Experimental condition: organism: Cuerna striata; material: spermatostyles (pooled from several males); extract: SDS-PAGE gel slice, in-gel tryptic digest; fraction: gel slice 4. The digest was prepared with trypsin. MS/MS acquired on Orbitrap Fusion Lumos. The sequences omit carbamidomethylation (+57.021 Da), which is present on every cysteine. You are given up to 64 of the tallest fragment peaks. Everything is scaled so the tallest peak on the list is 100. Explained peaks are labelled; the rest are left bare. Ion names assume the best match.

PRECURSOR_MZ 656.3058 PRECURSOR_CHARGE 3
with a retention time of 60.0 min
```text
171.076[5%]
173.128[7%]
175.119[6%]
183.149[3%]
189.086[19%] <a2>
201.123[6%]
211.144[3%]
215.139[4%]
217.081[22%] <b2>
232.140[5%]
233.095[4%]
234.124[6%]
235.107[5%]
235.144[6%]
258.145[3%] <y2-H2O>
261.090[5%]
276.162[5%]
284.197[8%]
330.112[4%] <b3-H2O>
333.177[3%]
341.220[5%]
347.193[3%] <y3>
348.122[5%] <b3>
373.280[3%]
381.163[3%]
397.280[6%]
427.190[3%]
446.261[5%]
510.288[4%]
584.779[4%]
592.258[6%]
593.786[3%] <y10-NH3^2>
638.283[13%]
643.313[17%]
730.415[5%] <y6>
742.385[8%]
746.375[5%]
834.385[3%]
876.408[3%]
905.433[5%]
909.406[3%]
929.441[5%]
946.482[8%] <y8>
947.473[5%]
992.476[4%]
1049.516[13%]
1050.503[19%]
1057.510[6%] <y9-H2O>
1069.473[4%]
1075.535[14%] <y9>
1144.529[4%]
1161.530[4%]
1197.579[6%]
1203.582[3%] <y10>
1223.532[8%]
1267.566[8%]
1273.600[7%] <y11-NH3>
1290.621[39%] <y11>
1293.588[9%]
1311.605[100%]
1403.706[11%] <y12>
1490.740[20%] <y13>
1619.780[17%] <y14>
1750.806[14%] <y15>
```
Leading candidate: SEMESLSQETDRLNAEK - high, 99%
Modified residues: none; Calculated monoisotopic mass: 1965.8949 Da; Mass error: +0.3 ppm; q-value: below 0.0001; Protein match: Uncharacterized protein (g.16850, A0A1B6FCE2)